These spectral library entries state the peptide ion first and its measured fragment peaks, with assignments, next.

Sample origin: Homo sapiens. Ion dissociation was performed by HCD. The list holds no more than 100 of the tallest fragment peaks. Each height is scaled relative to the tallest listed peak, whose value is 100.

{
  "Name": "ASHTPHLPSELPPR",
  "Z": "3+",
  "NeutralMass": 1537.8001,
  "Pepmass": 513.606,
  "peakList": [[110.072, 18, "imm(H)"], [110.715, 5], [110.722, 4], [113.071, 4], [115.087, 6], [117.045, 3], [120.081, 8], [126.747, 3], [129.102, 18], [131.082, 6, "a2"], [136.076, 19], [143.118, 24], [143.569, 3], [147.113, 8], [147.679, 3], [153.066, 4], [157.097, 8], [159.077, 3, "b2"], [169.133, 6], [175.119, 24, "y1"], [185.092, 8], [189.045, 4], [196.144, 16], [197.128, 26], [198.087, 28], [214.154, 23], [215.140, 4], [216.099, 4], [222.123, 5], [224.139, 5], [226.154, 11], [233.128, 5], [235.118, 23], [239.115, 7], [239.149, 7], [243.301, 4], [244.165, 68], [252.151, 4], [272.171, 10, "y2"], [283.144, 9], [283.176, 34], [290.146, 6], [293.147, 6], [293.651, 6], [296.124, 9, "int. PSE-H2O"], [301.187, 45], [302.152, 18], [307.145, 7, "b6-H2O^2"], [314.134, 8, "int. PSE"], [316.151, 30, "b6^2"], [327.204, 5], [329.183, 7], [352.198, 6, "y3-NH3"], [358.694, 8], [369.224, 45, "y3"], [382.242, 7], [393.680, 11], [397.181, 11, "b4"], [398.224, 39, "y7^2"], [410.239, 9], [427.220, 17, "int. LPSE"], [440.286, 20], [482.309, 37, "y4"], [503.325, 5], [511.323, 8], [528.287, 5], [568.291, 5], [598.355, 64], [611.351, 25, "y5"], [613.278, 7, "b6-H2O"], [631.292, 22, "b6"], [697.423, 100], [698.383, 68, "y6"], [700.327, 6], [708.359, 6], [716.383, 8], [722.351, 21], [726.368, 9, "b7-H2O"], [753.268, 6], [753.404, 6], [786.354, 19], [795.434, 76, "y7"], [867.530, 11], [883.439, 7], [958.951, 5], [1378.879, 6]]
}
Probability: 99%

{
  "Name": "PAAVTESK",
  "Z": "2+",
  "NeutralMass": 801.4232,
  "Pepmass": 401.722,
  "peakList": [[110.072, 2], [115.087, 2], [129.055, 2], [129.103, 27, "y1-H2O"], [130.087, 5, "y1-NH3"], [131.119, 2], [136.077, 3], [141.093, 4], [141.103, 60, "a2"], [145.618, 2], [147.114, 9, "y1"], [169.098, 53, "b2"], [169.135, 2], [171.114, 2, "int. AV"], [173.129, 2], [175.120, 3], [197.130, 5], [213.089, 2, "int. TE-H2O"], [213.995, 3], [214.055, 2], [216.136, 10, "y2-H2O"], [222.980, 2], [231.099, 4, "int. TE"], [234.146, 47, "y2"], [239.095, 4], [240.135, 28, "b3"], [242.151, 3, "int. AAV"], [254.151, 2], [284.011, 14], [287.924, 2], [295.106, 4], [302.104, 3], [302.138, 10], [311.209, 5, "a4"], [339.206, 5, "b4"], [343.207, 3], [345.179, 5, "y3-H2O"], [363.191, 6, "y3"], [371.000, 3], [380.195, 3], [383.195, 4], [407.155, 5], [440.246, 3], [446.229, 3, "y4-H2O"], [454.231, 5], [464.238, 33, "y4"], [472.246, 5], [511.969, 2], [562.248, 10], [563.309, 20, "y5"], [634.346, 100, "y6"], [673.283, 5], [705.383, 98, "y7"]]
}
Probability: 99%

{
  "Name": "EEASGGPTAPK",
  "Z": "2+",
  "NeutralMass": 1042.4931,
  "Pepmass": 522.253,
  "peakList": [[101.071, 7], [101.108, 5, "imm(K)"], [102.055, 30, "a1"], [104.053, 5], [110.071, 12], [112.087, 8], [115.087, 12], [116.071, 4], [120.081, 9], [129.066, 12], [129.102, 44, "y1-H2O"], [130.032, 4], [130.050, 4], [130.086, 17, "y1-NH3"], [131.081, 28, "int. AS-CO"], [141.066, 6, "int. AS-H2O"], [141.102, 6], [143.081, 5], [145.060, 8, "int. SG"], [147.112, 38, "y1"], [158.092, 15], [159.076, 22, "int. AS"], [167.081, 10], [169.133, 27], [171.076, 5], [171.112, 5], [173.092, 6, "int. TA"], [175.119, 77], [181.096, 6], [189.086, 6], [195.076, 23], [196.144, 5], [197.128, 10], [202.082, 4, "int. SGG"], [213.086, 28], [217.081, 5], [217.135, 10], [226.154, 14, "y2-H2O"], [229.130, 15], [230.076, 9], [231.097, 63, "a2"], [233.131, 63], [235.118, 12], [238.118, 6], [240.134, 6], [241.081, 52, "b2-H2O"], [244.165, 100, "y2"], [245.131, 10], [246.156, 20], [257.154, 6, "y5^2"], [258.105, 6], [258.145, 14], [259.092, 39, "b2"], [261.126, 9], [276.155, 15], [284.123, 14], [294.148, 5], [294.181, 15], [295.141, 5], [312.118, 26, "b3-H2O"], [315.202, 19, "y3"], [316.161, 18], [326.112, 18], [329.145, 8], [357.691, 9, "y8^2"], [366.176, 13], [381.138, 9], [382.177, 5], [384.192, 8], [391.157, 8], [399.149, 9, "b4-H2O"], [408.200, 5], [435.195, 8], [438.159, 7], [441.138, 5], [453.207, 15], [458.262, 5], [459.220, 6], [460.214, 5], [471.218, 10], [477.239, 26], [486.230, 5], [491.258, 4], [493.298, 6], [503.256, 20], [504.240, 20], [505.236, 9], [513.192, 5, "b6-H2O"], [513.302, 23, "y5"], [524.242, 9], [542.251, 7], [569.235, 7], [570.322, 30, "y6"], [588.837, 5], [627.344, 75, "y7"], [684.262, 6], [696.367, 5, "y8-H2O"], [714.376, 63, "y8"], [781.312, 31], [785.412, 52, "y9"]]
}
Probability: 99%

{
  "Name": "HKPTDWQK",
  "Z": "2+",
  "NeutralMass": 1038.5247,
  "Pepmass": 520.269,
  "peakList": [[101.071, 3, "imm(Q)"], [110.071, 100, "imm(H)"], [129.066, 1], [129.102, 72, "y1-H2O"], [130.065, 4], [130.086, 10, "y1-NH3"], [138.066, 5], [141.102, 9], [147.113, 13, "y1"], [149.045, 24], [150.045, 3], [155.092, 2], [159.091, 8, "imm(W)"], [166.061, 4], [167.055, 30], [168.055, 4], [169.052, 2], [170.060, 2], [171.113, 2], [175.118, 4], [195.076, 1], [199.107, 3], [204.113, 2], [213.086, 2], [220.108, 2], [221.085, 3], [221.139, 1], [223.063, 6], [224.063, 1], [225.042, 4], [231.124, 3], [237.134, 5], [239.094, 9], [240.133, 3], [248.150, 21, "b2-H2O"], [257.160, 4, "y2-H2O"], [258.144, 7, "y2-NH3"], [266.161, 25, "b2"], [274.118, 1], [275.170, 5, "y2"], [281.050, 11], [296.123, 2, "int. PTD-H2O"], [298.118, 2], [299.061, 98], [301.059, 19], [302.114, 2], [314.134, 10, "int. PTD"], [315.143, 6], [326.966, 1], [341.018, 1], [344.975, 20], [346.973, 5], [359.028, 13], [361.026, 3], [369.189, 4], [383.188, 2, "b6^2"], [391.700, 4], [415.036, 11], [417.034, 5], [420.204, 2], [426.211, 3], [434.225, 2], [448.225, 2], [451.739, 1, "y7^2"], [452.239, 2, "y7^2 iso1"], [454.266, 2], [455.267, 3], [457.230, 3], [461.250, 9, "y3"], [472.219, 7], [475.256, 1], [484.252, 4], [490.255, 3], [498.764, 2], [500.212, 7, "int. PTDW"], [505.221, 1], [512.269, 2], [512.764, 2], [517.239, 4], [576.275, 3, "y4"], [579.288, 3, "b5"], [610.266, 1], [611.247, 2], [628.270, 9, "int. PTDWQ"], [646.283, 2], [677.327, 3, "y5"], [687.316, 2], [690.320, 2], [693.369, 4], [728.334, 2], [756.364, 5, "y6-H2O"], [757.356, 6, "y6-NH3"], [765.361, 2, "b6"], [774.376, 53, "y6"], [804.411, 4], [856.431, 5], [867.433, 2], [895.438, 3], [902.469, 5, "y7"], [913.451, 2]]
}
Probability: 99%

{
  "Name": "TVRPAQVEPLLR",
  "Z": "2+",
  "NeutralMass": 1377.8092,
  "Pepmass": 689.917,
  "peakList": [[110.072, 2], [112.088, 5, "imm(R-NH3)"], [115.087, 5], [120.081, 3], [129.103, 4], [130.087, 3], [136.076, 4], [147.114, 4], [156.114, 3], [157.109, 4, "y1-H2O"], [157.135, 2], [158.093, 4, "y1-NH3"], [159.077, 4], [169.134, 5], [172.408, 2], [172.420, 4], [172.539, 17], [173.130, 23, "a2"], [175.120, 54, "y1"], [185.131, 2], [187.072, 5], [189.001, 2], [197.129, 3], [200.105, 10, "int. AQ"], [201.125, 11, "b2"], [203.121, 2], [207.964, 2], [211.145, 3, "int. PL"], [230.115, 5], [239.862, 3], [256.003, 3], [271.178, 10, "y2-NH3"], [273.030, 5], [284.012, 19], [288.207, 3, "y2"], [297.031, 4], [313.027, 12], [315.043, 20], [327.196, 2, "b6^2"], [329.230, 4, "a3"], [331.886, 3], [340.201, 3, "b3-NH3"], [357.227, 46, "b3"], [384.265, 3, "y3-NH3"], [471.991, 13], [479.972, 3], [481.317, 18, "y4-NH3"], [489.768, 4, "b9^2"], [490.278, 3], [496.994, 17], [498.344, 74, "y4"], [504.276, 3], [509.996, 4], [511.808, 11, "y9^2"], [521.004, 4], [533.269, 4], [546.319, 4, "b10^2"], [581.347, 21, "y10-NH3^2"], [627.387, 4, "y5"], [650.386, 4], [667.902, 79], [679.830, 3], [680.920, 4, "parent-H2O^2"], [681.405, 14, "parent-NH3^2"], [726.455, 5, "y6"], [752.444, 5, "b7"], [837.468, 4], [853.500, 12, "a8"], [881.488, 88, "b8"], [925.559, 4, "y8"], [966.556, 3], [974.495, 4], [1022.609, 100, "y9"], [1024.541, 4], [1063.632, 5, "a10"], [1064.546, 16], [1091.622, 17, "b10"], [1161.694, 6, "y10-NH3"], [1176.716, 14, "a11"], [1177.705, 5], [1204.705, 29, "b11"]]
}
Probability: 99%

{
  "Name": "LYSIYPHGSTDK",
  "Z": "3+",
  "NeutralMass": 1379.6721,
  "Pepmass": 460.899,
  "peakList": [[102.055, 3], [110.072, 4, "imm(H)"], [119.050, 3], [120.081, 7], [128.108, 1], [129.103, 14, "y1-H2O"], [130.065, 1], [130.087, 6, "y1-NH3"], [136.076, 100, "imm(Y)"], [147.113, 9, "y1"], [157.098, 2], [159.092, 2], [166.050, 1], [173.129, 28, "int. SI-CO"], [183.077, 3], [183.114, 1, "int. SI-H2O"], [183.149, 2], [200.104, 7], [201.124, 18, "int. SI"], [211.144, 2], [223.109, 3, "int. YS-CO"], [226.119, 1], [229.119, 2], [233.093, 1, "int. YS-H2O"], [234.146, 3], [235.120, 3, "int. PH"], [235.145, 1], [247.109, 2], [249.160, 34, "a2"], [251.103, 4, "int. YS"], [258.146, 3], [262.140, 6, "y2"], [265.119, 1], [271.141, 1], [277.155, 6, "b2"], [319.165, 1], [322.654, 10, "y6^2"], [346.177, 8, "b3-H2O"], [362.177, 2, "y7-H2O^2"], [364.187, 4, "b3"], [371.181, 9, "y7^2"], [374.209, 2, "int. IYP"], [377.167, 2], [397.210, 1], [421.210, 3], [449.203, 4], [450.226, 1], [452.712, 8, "y8^2"], [466.231, 5], [468.282, 3], [492.194, 4], [498.195, 2], [499.261, 1], [507.242, 9, "y5"], [532.782, 1], [552.772, 5, "y10^2"], [591.269, 1], [595.247, 3, "int. PHGSTD"], [604.355, 1], [626.291, 2, "y6-H2O"], [631.345, 5], [644.302, 10, "y6"], [645.296, 3], [648.283, 9], [650.840, 2], [652.300, 1], [654.287, 2], [723.346, 10, "y7-H2O"], [741.354, 37, "y7"], [747.356, 1], [748.352, 2], [758.314, 1], [834.378, 2], [886.407, 1, "y8-H2O"], [904.417, 13, "y8"], [1017.495, 2, "y9"], [1104.519, 1]]
}
Probability: 99%